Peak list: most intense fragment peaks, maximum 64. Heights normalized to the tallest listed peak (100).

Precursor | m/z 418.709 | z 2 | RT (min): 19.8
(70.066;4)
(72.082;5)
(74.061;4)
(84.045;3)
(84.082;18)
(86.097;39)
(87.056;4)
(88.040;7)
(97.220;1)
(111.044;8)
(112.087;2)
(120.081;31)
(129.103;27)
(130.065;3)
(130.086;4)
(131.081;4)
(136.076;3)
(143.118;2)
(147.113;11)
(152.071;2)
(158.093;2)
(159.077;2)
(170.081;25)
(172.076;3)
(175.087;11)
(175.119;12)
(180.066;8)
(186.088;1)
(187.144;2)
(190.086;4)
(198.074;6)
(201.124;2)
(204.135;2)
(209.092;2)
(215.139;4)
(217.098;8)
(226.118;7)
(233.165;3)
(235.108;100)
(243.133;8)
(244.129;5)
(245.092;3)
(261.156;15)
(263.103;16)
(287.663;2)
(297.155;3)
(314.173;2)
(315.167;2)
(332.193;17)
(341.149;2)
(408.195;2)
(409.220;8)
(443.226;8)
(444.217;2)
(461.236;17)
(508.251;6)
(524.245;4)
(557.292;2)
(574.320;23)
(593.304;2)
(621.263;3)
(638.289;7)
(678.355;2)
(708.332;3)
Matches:
#1 DFLEANK, 0.99
Molecular formula: C37H57N9O13; Monoisotopic mass: 835.4076 Da; Share of listed intensity explained: 68%; Backbone bonds with an ion: 5 of 6; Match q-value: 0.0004; Organism: Myxococcus xanthus; Residues the ladder does not order: D1-F2
Fragment ions: 235.108 a2, 86.097 imm(L/I), 120.081 imm(F), 129.103 y1-H2O, 574.320 y5, 84.082 imm(K-NH3), 461.236 y4, 332.193 y3, 263.103 b2, 261.156 y2, 147.113 y1, 243.133 internal LE, 443.226 y4-H2O, 88.040 a1, 244.129 y2-NH3, 215.139 internal LE-CO, 130.086 y1-NH3, 87.056 imm(N), 245.092 b2-H2O, 84.045 imm(E-H2O), 314.173 internal LEA, 315.167 y3-NH3, 158.093 internal AN-CO, 287.663 y5++, 557.292 y5-NH3, 186.088 internal AN

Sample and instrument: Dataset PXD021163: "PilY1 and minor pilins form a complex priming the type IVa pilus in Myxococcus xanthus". The material is from Myxococcus xanthus DK 1622. Peptides were produced with trypsin as the protease. Instrument = Q Exactive.